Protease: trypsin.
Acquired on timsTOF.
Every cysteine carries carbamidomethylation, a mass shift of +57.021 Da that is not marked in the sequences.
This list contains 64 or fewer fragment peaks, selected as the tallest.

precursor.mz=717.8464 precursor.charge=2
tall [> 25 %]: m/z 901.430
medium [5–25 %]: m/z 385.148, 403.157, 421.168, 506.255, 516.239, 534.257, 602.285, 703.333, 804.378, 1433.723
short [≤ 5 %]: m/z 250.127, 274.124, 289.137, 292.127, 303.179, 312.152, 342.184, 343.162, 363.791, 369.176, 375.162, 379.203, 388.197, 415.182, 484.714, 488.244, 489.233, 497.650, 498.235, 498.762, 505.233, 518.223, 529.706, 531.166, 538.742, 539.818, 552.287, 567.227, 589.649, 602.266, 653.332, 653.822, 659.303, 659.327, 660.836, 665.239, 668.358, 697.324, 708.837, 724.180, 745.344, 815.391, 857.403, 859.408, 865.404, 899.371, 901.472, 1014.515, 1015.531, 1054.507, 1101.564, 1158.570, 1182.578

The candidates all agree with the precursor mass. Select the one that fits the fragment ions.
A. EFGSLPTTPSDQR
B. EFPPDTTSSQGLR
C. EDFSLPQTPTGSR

A
Count of matched b and y ions: 10 for A, 2 for B and 1 for C.

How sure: high
Assigned peaks:
internal FGS: 292.127
y2: 303.179
y6-H2O²⁺: 343.162
b4-H2O: 403.157
b4: 421.168
y9-H2O²⁺: 498.762
y4: 505.233
a5: 506.255
b5-H2O: 516.239
b5: 534.257
y5: 602.285
y6: 703.333
prec-H2O²⁺: 708.837
y7: 804.378
b8-H2O: 815.391
y8: 901.430
y9: 1014.515
y11: 1158.570